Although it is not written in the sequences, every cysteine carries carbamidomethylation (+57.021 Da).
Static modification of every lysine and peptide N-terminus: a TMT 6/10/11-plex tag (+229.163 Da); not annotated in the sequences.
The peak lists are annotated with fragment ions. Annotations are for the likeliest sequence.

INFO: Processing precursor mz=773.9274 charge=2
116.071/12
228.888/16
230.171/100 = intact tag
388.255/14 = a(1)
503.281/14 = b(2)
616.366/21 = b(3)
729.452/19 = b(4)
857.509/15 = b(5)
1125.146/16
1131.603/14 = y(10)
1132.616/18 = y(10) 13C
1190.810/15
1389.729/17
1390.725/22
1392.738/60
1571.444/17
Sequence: WSLLQNQTATR (near certain)
Formula: C65[13C]4H112N19[15N]O20; Calculated monoisotopic mass: 1545.8466 Da; Mass error: -4.1 ppm; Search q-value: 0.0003; From protein: Keratin, type II cytoskeletal 8 (krt8, Q6NWF6); Organism: Danio rerio; Neutral mass: 1545.840 Da

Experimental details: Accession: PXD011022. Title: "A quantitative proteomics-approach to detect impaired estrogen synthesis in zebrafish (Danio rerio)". The sample was taken from Danio rerio. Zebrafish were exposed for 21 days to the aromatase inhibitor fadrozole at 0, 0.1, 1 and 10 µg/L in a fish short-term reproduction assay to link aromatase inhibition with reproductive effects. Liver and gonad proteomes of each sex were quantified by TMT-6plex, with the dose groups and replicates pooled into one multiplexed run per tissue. Experimental condition: material: testis; time: 21 days exposure. Peptides were generated by digestion with trypsin. Instrument | Q Exactive.